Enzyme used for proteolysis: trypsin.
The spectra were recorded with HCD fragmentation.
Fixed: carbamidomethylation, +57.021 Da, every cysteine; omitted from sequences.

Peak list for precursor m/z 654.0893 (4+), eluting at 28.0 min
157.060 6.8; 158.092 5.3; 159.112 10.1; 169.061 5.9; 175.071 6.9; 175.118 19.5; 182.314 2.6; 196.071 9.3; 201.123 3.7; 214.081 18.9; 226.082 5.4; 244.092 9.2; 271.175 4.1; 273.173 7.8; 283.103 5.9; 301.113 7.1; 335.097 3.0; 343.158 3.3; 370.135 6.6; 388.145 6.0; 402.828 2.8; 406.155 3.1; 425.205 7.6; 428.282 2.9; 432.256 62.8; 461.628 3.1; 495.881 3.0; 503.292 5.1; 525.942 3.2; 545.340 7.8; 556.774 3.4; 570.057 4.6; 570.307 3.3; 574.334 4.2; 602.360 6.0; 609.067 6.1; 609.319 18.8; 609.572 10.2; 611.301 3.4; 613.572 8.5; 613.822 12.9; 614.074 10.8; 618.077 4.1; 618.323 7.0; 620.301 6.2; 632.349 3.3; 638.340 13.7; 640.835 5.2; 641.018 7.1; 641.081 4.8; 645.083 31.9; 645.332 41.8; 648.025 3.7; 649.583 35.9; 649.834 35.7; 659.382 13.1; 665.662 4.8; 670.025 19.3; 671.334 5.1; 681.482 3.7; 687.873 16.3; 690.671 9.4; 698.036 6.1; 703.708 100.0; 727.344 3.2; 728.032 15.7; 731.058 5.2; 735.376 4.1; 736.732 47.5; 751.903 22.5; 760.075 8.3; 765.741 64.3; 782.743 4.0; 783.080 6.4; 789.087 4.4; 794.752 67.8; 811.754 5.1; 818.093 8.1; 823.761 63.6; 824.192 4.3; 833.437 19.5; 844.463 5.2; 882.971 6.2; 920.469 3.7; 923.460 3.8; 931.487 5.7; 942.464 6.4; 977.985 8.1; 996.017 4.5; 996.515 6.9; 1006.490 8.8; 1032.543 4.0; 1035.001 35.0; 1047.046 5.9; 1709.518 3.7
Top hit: GSSSSVTSRVYQVSRTSGGAGGLGSLR
Confidence: 0.99
Modified residues: none
Formula: C106H181N37O40
Theoretical neutral mass: 2612.3267 Da
Error: +0.6 ppm
Matched intensity: 70%
Fragment annotation: y1 = 175.118, y4 = 432.256, y5 = 545.340, y5^2+ = 273.173, y6 = 602.360, y7 = 659.382, y10 = 844.463, y11 = 931.487, y12 = 1032.543, y14^2+ = 638.340, y15^2+ = 687.873, y16^2+ = 751.903, y17^2+ = 833.437, y18^2+ = 882.971, y19^3+ = 641.018, y20^3+ = 670.025, y21^3+ = 703.708, y22^3+ = 736.732, y23^3+ = 765.741, y24^3+ = 794.752, y25^3+ = 823.761, y25^4+ = 618.077, b5 = 406.155, b9^2+ = 425.205, b12^2+ = 620.301, b19^2+ = 942.464, b20^2+ = 977.985, b21^2+ = 1006.490, b21^3+ = 671.334, b22^2+ = 1035.001, b23^3+ = 728.032, y1-NH3 = 158.092, y2-NH3 = 271.175, y20-NH3^2+ = 996.017, b3-H2O = 214.081, b4-H2O = 301.113, b5-H2O = 388.145, b12-H2O^2+ = 611.301, prec-H2O^4+ = 649.583, prec-NH3^4+ = 649.834, internal SS-H2O = 157.060, internal SS = 175.071, internal VT = 201.123, y25^4+ isotope = 618.323, y20-NH3^2+ isotope = 996.515